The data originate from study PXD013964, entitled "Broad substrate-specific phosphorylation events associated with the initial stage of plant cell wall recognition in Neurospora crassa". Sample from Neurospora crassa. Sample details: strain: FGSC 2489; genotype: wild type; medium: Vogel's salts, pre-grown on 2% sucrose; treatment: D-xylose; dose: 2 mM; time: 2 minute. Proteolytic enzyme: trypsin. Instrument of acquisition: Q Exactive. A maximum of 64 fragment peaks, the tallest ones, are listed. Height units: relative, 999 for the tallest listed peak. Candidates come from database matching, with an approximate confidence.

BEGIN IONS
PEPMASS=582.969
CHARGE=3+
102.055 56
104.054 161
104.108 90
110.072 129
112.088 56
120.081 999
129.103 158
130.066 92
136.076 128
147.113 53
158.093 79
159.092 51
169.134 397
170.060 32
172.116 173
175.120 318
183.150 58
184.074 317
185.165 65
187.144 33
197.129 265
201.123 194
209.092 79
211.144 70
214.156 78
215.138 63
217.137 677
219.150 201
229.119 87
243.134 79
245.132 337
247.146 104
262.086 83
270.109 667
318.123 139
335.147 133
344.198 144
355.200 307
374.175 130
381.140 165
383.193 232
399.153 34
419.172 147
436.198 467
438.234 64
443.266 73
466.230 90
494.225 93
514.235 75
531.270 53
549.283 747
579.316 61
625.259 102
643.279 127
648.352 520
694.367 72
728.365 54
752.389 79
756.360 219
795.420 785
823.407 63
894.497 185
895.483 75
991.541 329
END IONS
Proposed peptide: MLEPGDIPVFVITC(cam)R
Confidence in the match: secure, 99%
Mods: carbamidomethylation on C14
Calculated mass: 1745.8844 Da
Source protein: Mitochondrial import inner membrane translocase subunit TIM44 (tim44, Q1K930)
Protein positions: 452-466
Organism: Neurospora crassa
Neutral mass: 1745.885 Da
Stretches of unproven order: M1-L2, P4-D6
Peak labels: y1 175.120 | y2 335.147 | y3 436.198 | y4 549.283 | y5 648.352 | y6 795.420 | y7 894.497 | y8 991.541 | b2 245.132 | b3 374.175 | b6 643.279 | b7 756.360 | y1-17 158.093 | y2-17 318.123 | y3-17 419.172 | y4-18 531.270 | a2 217.137 | a7 728.365 | PV-28 internal 169.134 | IP-28 internal 183.150 | IT-28 internal 187.144 | PV internal 197.129 | DI-28 internal 201.123 | IP internal 211.144 | IT internal 215.138 | VF-28 internal 219.150 | DI internal 229.119 | LE internal 243.134 | VF internal 247.146 | TC(cam) internal 262.086 | PGD internal 270.109 | PVF internal 344.198 | PGDI internal 383.193 | EPGD internal 399.153 | PVFV internal 443.266 | PGDIPV internal 579.316 | immonium E 102.055 | immonium M 104.054 | immonium R-17 112.088 | immonium F 120.081